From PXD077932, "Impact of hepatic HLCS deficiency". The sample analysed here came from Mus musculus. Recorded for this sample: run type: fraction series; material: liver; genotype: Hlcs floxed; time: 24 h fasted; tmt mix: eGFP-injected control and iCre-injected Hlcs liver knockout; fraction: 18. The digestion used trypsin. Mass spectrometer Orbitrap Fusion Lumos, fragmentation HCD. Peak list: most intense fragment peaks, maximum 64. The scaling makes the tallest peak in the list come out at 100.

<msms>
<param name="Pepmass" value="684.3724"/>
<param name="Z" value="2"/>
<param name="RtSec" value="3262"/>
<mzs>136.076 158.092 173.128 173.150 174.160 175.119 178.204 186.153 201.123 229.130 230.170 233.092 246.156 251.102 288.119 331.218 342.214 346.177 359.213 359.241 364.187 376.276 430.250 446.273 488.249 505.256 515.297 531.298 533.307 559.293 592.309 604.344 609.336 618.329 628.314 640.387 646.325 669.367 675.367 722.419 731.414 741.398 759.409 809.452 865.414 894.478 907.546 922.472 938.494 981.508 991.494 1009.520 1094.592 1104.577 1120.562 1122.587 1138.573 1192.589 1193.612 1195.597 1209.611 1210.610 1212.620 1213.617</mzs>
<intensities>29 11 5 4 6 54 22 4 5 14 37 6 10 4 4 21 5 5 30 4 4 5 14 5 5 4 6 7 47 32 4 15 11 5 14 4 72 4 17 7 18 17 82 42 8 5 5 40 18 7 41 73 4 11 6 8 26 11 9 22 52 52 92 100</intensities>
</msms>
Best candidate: (tmt)-EAESIYSLAR
Conf.: firm
Mods: a TMT 6/10/11-plex tag on the N-terminus | Molecular formula: C57[13C]4H99N14[15N]O20 | Error: +0.5 ppm | Intensity explained: 55% | Cleavages seen: 9 of 9 | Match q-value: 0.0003 | Protein match: Na(+)/H(+) exchange regulatory cofactor NHE-RF3 (Pdzk1, Q9JIL4) | Residues: 323-332 | Protein's organism: Mus musculus
Interpreted peaks: 136.076 [immonium Y], 158.092 [y1-NH3], 173.128 [int(SI-CO)], 175.119 [y1], 201.123 [int(SI)], 229.130 [y2-NH3], 230.170 [whole tag], 233.092 [int(YS-H2O)], 246.156 [y2], 251.102 [int(YS)], 288.119 [int(AES)], 331.218 [a1], 342.214 [y3-NH3], 346.177 [int(SIY-H2O)], 359.213 [b1], 359.241 [y3], 364.187 [int(SIY)], 430.250 [b2], 446.273 [y4], 531.298 [a3], 559.293 [b3], 592.309 [y5-NH3], 609.336 [y5], 618.329 [a4], 628.314 [b4-H2O], 646.325 [b4], 675.367 [precursor-H2O^2], 722.419 [y6], 731.414 [a5], 741.398 [b5-H2O], 759.409 [b5], 809.452 [y7], 894.478 [a6], 922.472 [b6], 938.494 [y8], 991.494 [b7-H2O], 1094.592 [a8], 1104.577 [b8-H2O], 1122.587 [b8]